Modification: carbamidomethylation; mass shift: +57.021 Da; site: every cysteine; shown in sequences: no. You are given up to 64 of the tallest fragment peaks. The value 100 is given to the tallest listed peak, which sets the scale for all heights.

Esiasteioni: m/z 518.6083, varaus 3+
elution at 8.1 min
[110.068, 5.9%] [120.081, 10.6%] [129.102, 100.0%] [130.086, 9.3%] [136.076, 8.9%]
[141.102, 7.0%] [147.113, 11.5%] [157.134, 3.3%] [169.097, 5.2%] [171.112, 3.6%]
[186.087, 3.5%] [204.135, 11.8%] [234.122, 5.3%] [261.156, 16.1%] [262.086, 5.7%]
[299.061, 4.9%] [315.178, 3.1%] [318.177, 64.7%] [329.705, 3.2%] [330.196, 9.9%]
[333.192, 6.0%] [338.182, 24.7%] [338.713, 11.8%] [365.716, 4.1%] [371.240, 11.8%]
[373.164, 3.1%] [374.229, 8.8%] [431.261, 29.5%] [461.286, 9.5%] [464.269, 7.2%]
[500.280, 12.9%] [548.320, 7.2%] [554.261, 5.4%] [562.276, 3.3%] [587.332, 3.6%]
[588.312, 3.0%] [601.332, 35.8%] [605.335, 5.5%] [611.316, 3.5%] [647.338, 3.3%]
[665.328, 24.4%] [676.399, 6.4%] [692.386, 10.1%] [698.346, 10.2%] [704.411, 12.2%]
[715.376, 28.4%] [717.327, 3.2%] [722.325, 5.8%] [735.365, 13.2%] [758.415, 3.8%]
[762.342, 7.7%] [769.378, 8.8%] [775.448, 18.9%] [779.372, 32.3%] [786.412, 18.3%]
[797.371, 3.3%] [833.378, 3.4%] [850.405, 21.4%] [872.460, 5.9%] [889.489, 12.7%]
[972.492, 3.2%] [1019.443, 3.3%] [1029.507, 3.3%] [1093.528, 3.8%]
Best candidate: KGFKGSVANM[+15.9949]SLGGGK
Certainty: secure, 99%
Error: -0.1 ppm
Bonds covered: 11 of 15
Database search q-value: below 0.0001
Organism: Sordaria macrospora
Precursor neutral mass: 1552.803 Da
Fragment assignments: y1-H2O (129.102), y4 (318.177), y7-CH4SO (601.332), y8 (779.372), y5 (431.261), y8-CH4SO (715.376), y7 (665.328), y9 (850.405), b8 (775.448), y9-CH4SO (786.412), y3 (261.156), y6-H2O (500.280), b9 (889.489), b7 (704.411), y2 (204.135), y1 (147.113), imm. F (120.081), b4 (461.286), y1-NH3 (130.086), y8-NH3 (762.342), b3 (333.192), b9-NH3 (872.460), int. NM[+15.9949] (262.086), b6 (605.335), b2-NH3 (169.097), b8-NH3 (758.415), y12 (1093.528), int. VA (171.112), b6-H2O (587.332), y13++ (611.316), int. AN (186.087), y9-NH3 (833.378), b13++ (647.338), b11++ (562.276), b3-H2O (315.178), b6-NH3 (588.312)

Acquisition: Derived from Sordaria macrospora. The sample: strain: R19027 (wild type); genotype: wild type; genome: PRJNA391581; material: mycelium; time: 7 days; medium: BMM liquid medium; method: trypsin digestion, pH 8. Cleavage enzyme: trypsin.